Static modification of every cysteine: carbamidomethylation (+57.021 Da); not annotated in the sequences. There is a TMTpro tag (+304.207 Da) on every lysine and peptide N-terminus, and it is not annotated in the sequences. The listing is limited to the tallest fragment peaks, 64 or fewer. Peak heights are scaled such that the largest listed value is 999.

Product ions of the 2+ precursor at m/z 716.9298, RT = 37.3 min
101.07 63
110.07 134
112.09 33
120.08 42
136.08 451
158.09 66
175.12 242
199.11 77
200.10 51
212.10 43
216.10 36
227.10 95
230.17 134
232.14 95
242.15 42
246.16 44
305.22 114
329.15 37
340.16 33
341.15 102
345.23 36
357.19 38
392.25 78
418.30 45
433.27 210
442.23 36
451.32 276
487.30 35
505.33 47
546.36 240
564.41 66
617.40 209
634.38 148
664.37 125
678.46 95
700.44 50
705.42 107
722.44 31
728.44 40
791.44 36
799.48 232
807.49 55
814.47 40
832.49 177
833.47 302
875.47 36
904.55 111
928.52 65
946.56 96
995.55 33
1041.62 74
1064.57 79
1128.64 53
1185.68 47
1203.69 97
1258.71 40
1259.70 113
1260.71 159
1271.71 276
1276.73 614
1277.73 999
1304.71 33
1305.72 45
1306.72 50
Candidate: SLEAQIIQAR
Match confidence: high, 99%
Modifications: only the fixed ones; Share of listed intensity explained: 25%; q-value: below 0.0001; Source protein: Coiled-coil and C2 domain-containing protein 1B (Cc2d1b, Q8BRN9); Position in protein: 562-571
Peak identities:
| m/z | ion |
|---|---|
| 101.07 | imm(Q) |
| 112.09 | imm(R-NH3) |
| 158.09 | y1-NH3 |
| 175.12 | y1 |
| 246.16 | y2 |
| 305.22 | intact tag |
| 329.15 | internal-EAQ |
| 357.19 | y3-NH3 |
| 392.25 | b1 |
| 442.23 | internal-LEAQ |
| 487.30 | y4 |
| 505.33 | b2 |
| 634.38 | b3 |
| 705.42 | b4 |
| 728.44 | y6 |
| 799.48 | y7 |
| 833.47 | b5 |
| 928.52 | y8 |
| 946.56 | b6 |
| 1041.62 | y9 |

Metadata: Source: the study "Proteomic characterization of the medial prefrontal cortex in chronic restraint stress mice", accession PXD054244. Sample origin: Mus musculus. Sample conditions: material: medial prefrontal cortex. Cleaved with trypsin. Data were collected on Orbitrap Fusion Lumos.